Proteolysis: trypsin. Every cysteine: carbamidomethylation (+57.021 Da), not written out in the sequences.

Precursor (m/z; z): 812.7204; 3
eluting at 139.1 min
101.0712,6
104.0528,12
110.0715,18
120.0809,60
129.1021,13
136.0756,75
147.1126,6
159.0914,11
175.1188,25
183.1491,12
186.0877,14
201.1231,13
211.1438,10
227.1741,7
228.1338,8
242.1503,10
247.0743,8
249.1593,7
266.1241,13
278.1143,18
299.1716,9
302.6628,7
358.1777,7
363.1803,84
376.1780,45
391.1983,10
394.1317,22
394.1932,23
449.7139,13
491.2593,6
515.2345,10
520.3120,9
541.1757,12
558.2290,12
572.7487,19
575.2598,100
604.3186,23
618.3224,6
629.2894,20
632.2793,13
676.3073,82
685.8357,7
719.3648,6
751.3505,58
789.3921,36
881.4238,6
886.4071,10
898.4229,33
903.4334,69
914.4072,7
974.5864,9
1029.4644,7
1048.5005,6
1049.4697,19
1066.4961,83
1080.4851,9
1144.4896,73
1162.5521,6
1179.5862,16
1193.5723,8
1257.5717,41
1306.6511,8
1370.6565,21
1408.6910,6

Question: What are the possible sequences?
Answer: HQQPLM[Oxidation]FMDLLYNLTPDGMR
Match probability: 99%

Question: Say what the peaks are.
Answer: 175.1188: y1, 363.1803: y3, 575.2598: y5, 676.3073: y6, 789.3921: y7, 903.4334: y8, 1066.4961: y9, 1179.5862: y10, 266.1241: b2, 604.3186: b5, 302.6628: b5(2+), 751.3505: b6, 376.1780: b6(2+), 898.4229: b7, 449.7139: b7(2+), 1029.4644: b8, 515.2345: b8(2+), 1144.4896: b9, 572.7487: b9(2+), 1257.5717: b10, 629.2894: b10(2+), 1370.6565: b11, 685.8357: b11(2+), 558.2290: y5-17, 886.4071: y8-17, 1049.4697: y9-17, 1162.5521: y10-17, 1080.4851: b9-64, 1193.5723: b10-64, 1306.6511: b11-64, 183.1491: internal PL-28, 211.1438: internal PL, 227.1741: internal LL, 228.1338: internal NL, 247.0743: internal MD, 278.1143: internal YN, 358.1777: internal PLM[Oxidation], 391.1983: internal LYN, 541.1757: internal M[Oxidation]FMD, 101.0712: Q immonium, 104.0528: M immonium, 110.0715: H immonium, 120.0809: F immonium, 136.0756: Y immonium